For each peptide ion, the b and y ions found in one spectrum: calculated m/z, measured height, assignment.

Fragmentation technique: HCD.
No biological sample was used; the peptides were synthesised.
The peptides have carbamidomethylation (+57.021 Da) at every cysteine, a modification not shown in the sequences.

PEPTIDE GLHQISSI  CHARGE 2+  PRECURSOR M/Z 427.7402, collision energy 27
110.07 = 11 H immonium
132.10 = 100 y1
171.11 = 2 b2
219.13 = 97 y2
275.16 = 1 b5^2
306.17 = 8 y3
308.17 = 36 b3
318.68 = 6 b6^2
362.19 = 7 b7^2
436.23 = 84 b4
549.31 = 74 b5
636.35 = 45 b6
684.37 = 2 y6
723.38 = 40 b7

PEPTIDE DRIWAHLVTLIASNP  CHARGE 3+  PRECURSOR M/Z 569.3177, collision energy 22
116.07 = 100 y1
230.11 = 13 y2
317.15 = 4 y3
446.74 = 5 b7^2
496.28 = 7 b8^2
546.80 = 14 b9^2
603.34 = 55 b10^2
659.89 = 80 b11^2
695.40 = 75 b12^2
738.92 = 56 b13^2
779.39 = 3 b6
795.94 = 69 b14^2
1205.68 = 3 b10

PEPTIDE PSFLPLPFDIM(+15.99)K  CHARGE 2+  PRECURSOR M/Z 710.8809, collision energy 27
147.11 = 2 y1
185.09 = 9 b2
294.15 = 1 y2
332.16 = 45 b3
407.23 = 4 y3
445.24 = 31 b4
488.76 = 5 y8^2
542.30 = 3 b5
545.30 = 3 y9^2
655.38 = 7 b6
766.38 = 25 y6
879.46 = 4 y7
976.52 = 100 y8
1014.53 = 1 b9
1089.60 = 9 y9
1236.67 = 5 y10
1323.70 = 4 y11